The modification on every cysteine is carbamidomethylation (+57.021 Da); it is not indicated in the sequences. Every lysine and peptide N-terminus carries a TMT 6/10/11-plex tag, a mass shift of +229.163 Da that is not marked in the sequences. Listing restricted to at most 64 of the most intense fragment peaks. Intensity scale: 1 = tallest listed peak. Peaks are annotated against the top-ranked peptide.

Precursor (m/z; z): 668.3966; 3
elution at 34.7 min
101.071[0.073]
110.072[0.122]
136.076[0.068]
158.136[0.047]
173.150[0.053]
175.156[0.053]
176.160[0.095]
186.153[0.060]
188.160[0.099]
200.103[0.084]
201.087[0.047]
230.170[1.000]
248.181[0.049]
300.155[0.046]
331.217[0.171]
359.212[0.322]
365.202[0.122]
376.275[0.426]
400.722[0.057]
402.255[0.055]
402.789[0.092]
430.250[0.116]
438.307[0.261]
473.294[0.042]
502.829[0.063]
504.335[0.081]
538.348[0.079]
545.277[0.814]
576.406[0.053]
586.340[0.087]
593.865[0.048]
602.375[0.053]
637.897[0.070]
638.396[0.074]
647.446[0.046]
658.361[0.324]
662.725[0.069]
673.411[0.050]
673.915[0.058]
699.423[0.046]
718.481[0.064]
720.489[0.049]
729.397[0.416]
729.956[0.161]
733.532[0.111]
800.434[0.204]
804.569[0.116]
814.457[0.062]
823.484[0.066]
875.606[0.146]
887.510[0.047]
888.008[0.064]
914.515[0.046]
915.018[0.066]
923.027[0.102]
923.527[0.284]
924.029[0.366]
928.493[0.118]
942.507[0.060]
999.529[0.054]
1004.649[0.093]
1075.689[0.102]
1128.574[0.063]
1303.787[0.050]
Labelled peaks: whole tag (230.170) | b3 (545.277) | y1 (376.275) | b5 (729.397) | b4 (658.361) | b1 (359.212) | y4++ (438.307) | b6 (800.434) | a1 (331.217) | y10++ (729.956) | y4 (875.606) | b7 (928.493) | y3 (804.569) | b2 (430.250) | y2 (733.532) | y6 (1075.689) | y5 (1004.649) | y3++ (402.789) | int(AQ) (200.103) | y6++ (538.348) | y8++ isotope (638.396) | Imm-Q (101.071) | y8++ (637.897) | precursor-NH3+++ (662.725) | y5++ (502.829) | b9 (1128.574) | b12++ (814.457) | y9++ isotope (673.915) | a2 (402.255) | b8 (999.529) | y7++ (602.375) | y9++ (673.411) | y7-NH3++ (593.865) | int(AE) (201.087) | int(ADL) (300.155)
What it could be:
  EADLAAQAEAAKK (0.99)
PTMs: only the fixed ones
Formula: C79[13C]12H154N19[15N]3O27
Calculated monoisotopic mass: 2002.1667 Da
Precursor mass error: +0.6 ppm
Intensity explained: 71%
Bond coverage: 12 of 12
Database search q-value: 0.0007
Species: Mus musculus
Observed mass: 2002.168 Da

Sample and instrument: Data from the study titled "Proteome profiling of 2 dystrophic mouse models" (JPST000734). The sample comes from Mus musculus. The digestion used trypsin. Acquisition: HCD on Q Exactive.